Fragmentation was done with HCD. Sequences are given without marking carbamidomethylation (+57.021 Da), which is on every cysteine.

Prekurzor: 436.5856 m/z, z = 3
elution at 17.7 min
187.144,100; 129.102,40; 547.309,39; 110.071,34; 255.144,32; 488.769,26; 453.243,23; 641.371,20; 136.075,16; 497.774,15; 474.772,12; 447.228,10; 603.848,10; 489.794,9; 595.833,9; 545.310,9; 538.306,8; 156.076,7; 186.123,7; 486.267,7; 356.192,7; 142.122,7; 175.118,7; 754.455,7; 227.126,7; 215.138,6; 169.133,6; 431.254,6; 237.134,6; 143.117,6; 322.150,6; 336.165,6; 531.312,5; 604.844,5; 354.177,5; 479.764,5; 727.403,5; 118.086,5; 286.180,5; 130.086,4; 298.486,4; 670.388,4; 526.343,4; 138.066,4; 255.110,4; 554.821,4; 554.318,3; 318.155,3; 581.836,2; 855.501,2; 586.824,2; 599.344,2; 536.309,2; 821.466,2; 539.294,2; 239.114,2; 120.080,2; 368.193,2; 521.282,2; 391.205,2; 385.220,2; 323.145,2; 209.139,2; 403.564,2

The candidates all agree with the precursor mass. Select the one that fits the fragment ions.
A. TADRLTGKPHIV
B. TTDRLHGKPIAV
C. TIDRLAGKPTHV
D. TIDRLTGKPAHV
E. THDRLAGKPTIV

It is C, TIDRLAGKPTHV.

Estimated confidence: 0.99
Peak labels:
110.07: imm(H)
118.09: y1
186.12: GK internal
187.14: a2
215.14: b2
227.13: y4 2+
237.13: y2-H2O
239.11: TH internal
255.14: y2
318.16: PTH-H2O internal
336.17: PTH internal
356.19: y3
385.22: IDR internal
453.24: y4
486.27: b4
489.79: y9 2+
538.31: y10-H2O 2+
547.31: y10 2+
586.82: b11-H2O 2+
595.83: b11 2+
599.34: b5
603.85: y11 2+
670.39: b6
727.40: b7
855.50: b8